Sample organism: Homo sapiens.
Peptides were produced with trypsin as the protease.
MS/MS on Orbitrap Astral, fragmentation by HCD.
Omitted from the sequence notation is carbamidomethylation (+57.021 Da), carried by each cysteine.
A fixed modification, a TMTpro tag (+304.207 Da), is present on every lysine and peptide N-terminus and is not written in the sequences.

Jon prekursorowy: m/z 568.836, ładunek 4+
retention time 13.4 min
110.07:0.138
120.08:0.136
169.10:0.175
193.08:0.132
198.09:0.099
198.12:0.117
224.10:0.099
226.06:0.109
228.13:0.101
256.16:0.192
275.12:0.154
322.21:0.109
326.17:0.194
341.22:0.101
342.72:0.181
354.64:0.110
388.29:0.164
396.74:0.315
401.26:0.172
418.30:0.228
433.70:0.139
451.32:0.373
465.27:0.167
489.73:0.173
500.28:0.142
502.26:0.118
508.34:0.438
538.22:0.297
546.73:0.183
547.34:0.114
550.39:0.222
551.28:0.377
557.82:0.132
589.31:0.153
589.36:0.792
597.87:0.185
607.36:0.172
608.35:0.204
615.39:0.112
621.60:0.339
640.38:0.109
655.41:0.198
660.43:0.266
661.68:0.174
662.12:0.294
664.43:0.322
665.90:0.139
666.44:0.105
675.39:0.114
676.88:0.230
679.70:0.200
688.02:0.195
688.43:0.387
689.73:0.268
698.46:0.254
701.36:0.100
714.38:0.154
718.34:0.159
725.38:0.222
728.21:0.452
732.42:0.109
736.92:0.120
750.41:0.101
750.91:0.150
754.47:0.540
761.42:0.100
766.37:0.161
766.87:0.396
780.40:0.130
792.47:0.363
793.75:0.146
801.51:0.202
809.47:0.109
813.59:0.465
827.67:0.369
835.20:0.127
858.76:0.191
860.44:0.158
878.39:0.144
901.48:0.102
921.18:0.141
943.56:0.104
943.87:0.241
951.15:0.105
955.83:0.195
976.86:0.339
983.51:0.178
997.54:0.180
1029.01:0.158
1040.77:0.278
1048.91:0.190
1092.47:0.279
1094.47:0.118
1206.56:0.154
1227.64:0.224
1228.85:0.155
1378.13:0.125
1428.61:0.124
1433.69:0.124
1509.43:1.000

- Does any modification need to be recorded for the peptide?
  No.

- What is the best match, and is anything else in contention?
  LGNVLVCVLAHHFGK, firm

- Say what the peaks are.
  imm. H 110.07 | imm. F 120.08 | y(4)²⁺ 396.74 | b(1) 418.30 | y(1) 451.32 | y(5)²⁺ 465.27 | y(2) 508.34 | b(3) 589.36 | y(3) 655.41 | b(4) 688.43 | b(11)-NH3²⁺ 732.42 | y(4) 792.47 | b(5) 801.51 | b(12)²⁺ 809.47

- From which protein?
  Hemoglobin subunit beta (HBB, P68871), residues 107 to 121.